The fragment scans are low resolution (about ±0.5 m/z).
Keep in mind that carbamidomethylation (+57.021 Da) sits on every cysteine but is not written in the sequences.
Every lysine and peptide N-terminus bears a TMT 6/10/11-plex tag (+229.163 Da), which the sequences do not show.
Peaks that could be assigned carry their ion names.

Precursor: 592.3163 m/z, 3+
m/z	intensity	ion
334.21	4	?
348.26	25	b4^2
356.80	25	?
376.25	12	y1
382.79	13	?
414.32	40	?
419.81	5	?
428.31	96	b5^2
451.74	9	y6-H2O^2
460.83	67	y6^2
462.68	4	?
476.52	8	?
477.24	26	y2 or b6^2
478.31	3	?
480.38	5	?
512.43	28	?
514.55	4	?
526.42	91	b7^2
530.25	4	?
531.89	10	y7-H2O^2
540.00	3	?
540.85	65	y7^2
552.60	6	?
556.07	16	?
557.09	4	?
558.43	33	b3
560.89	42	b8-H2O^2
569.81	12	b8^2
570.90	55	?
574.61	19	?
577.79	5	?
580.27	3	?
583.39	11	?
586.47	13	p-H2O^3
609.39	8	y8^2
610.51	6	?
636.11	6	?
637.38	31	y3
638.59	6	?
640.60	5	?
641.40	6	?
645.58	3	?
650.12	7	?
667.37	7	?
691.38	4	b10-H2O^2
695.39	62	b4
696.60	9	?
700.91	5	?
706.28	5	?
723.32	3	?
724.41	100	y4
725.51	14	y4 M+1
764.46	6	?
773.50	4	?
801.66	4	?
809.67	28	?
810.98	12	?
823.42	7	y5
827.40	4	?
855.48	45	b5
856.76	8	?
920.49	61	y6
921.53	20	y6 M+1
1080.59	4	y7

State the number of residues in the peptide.
A total of 11 residues.

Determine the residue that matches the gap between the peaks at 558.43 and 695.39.
Peak-to-peak difference 136.96; matches histidine (H), residue mass 137.06.

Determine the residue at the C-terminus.
K = lysine.

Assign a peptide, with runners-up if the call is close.
NTLHCPVSCTK (prob. 0.99)

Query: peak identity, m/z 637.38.
Peak at m/z 637.38, assigned y3: the last 3 residues (CTK), charge 1+.

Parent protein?
Phosphoacetylglucosamine mutase (PCM1, P38628), residues 364 to 374.